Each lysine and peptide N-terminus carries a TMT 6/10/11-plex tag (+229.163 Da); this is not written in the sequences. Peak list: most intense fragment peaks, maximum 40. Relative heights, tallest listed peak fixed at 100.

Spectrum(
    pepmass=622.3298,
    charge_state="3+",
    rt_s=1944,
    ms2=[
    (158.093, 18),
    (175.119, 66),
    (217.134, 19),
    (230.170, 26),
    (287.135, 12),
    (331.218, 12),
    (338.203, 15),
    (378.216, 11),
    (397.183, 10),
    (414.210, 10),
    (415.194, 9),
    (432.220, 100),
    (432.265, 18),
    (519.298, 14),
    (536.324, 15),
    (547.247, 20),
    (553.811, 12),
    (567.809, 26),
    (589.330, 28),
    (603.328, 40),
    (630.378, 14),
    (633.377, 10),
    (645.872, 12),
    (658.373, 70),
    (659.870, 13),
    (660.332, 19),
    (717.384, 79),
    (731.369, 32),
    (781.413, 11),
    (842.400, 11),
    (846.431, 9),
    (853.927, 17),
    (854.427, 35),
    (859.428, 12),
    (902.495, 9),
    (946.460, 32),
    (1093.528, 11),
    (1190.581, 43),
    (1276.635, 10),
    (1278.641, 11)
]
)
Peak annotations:
175.12	y1 +R
432.22	y3 +QE
547.25	y4 +D
660.33	y5 +I
731.37	y6 +A
859.43	y7 +Q
946.46	y8 +S
1093.53	y9 +F
1190.58	y10 +P
331.22	b1 +T
432.27	b2 +T
519.30	b3 +S
338.20	b4++ +R
567.81	b8++
603.33	b9++ +A
659.87	b10++ +I
717.38	b11++ +D
781.41	b12++ +Q
158.09	y1-NH3
287.14	y2-NH3
414.21	y3-H2O
415.19	y3-NH3
842.40	y7-NH3
658.37	b4-NH3
378.22	b5-NH3++
902.50	b6-NH3
230.17	tag ion
Possible peptides:
* TTSRPFSQAIDQER [99%]
Chemical formula: C76[13C]4H130N23[15N]O27; Bond coverage: 13 of 13; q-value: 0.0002; From protein: Nuclear protein MDM1 (Dmel\CG17816, A8JQV3); Taxon: Drosophila melanogaster; Measured neutral mass: 1863.968 Da; Order not fixed by the main ion series: none

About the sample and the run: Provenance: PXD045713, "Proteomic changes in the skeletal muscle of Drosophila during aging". The sample is from Drosophila melanogaster. Sample details: run type: fraction series; strain: w1118; material: thorax (skeletal muscle), male; mixed conditions: age 1 week and 8 weeks; fraction: 14. Proteolysis: trypsin. Fragmentation by HCD; spectra measured on Orbitrap Fusion.